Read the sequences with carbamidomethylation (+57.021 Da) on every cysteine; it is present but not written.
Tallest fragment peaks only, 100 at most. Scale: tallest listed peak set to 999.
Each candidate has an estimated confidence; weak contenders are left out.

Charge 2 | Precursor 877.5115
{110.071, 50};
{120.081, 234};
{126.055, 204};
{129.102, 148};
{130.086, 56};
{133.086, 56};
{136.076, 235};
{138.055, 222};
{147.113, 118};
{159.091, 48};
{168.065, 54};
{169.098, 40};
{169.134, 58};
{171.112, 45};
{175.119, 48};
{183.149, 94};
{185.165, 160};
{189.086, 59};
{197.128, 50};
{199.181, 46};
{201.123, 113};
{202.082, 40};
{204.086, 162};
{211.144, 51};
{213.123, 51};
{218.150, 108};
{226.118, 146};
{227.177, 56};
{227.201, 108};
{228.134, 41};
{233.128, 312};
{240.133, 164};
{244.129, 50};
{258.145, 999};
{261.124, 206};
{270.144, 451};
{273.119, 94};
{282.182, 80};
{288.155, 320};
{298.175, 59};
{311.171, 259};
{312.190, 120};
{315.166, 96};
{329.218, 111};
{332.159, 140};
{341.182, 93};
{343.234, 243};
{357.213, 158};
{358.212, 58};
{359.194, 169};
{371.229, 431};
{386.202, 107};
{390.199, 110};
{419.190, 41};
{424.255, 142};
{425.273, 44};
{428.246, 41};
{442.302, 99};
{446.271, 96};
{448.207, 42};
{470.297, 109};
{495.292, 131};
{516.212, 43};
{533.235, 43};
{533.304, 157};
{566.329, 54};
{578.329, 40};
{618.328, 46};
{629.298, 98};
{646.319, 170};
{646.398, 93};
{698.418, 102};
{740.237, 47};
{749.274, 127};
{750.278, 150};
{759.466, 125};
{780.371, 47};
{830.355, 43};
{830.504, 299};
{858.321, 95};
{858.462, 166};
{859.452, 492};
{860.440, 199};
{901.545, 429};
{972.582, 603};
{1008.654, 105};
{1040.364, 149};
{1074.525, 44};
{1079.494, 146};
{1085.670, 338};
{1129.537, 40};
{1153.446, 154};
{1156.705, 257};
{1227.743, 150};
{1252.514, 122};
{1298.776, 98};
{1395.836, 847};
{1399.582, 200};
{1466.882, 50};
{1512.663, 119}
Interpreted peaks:
175.119,y1
446.271,y4
533.304,y5
646.398,y6
759.466,y7
830.504,y8
901.545,y9
972.582,y10
1085.670,y11
1156.705,y12
1227.743,y13
1298.776,y14
1395.836,y15
698.418,y15++
1466.882,y16
189.086,b2
288.155,b3
359.194,b4
270.144,b3-H2O
341.182,b4-H2O
240.133,APA internal
258.145,SVA internal
311.171,APAA internal
424.255,PAAAL internal
495.292,PAAALA internal
Leading candidate: TSVAPAAALAAALLSSLAR (confidence 0.99)
Calculated mass: 1753.0098 Da; Matched intensity: 43%; Bonds covered: 15 of 18; Taxon: Homo sapiens; Order taken from the database: T1-S2, S16-A18

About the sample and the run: The material is from Homo sapiens. Enzyme used for proteolysis: trypsin. Precursor fragmentation: HCD.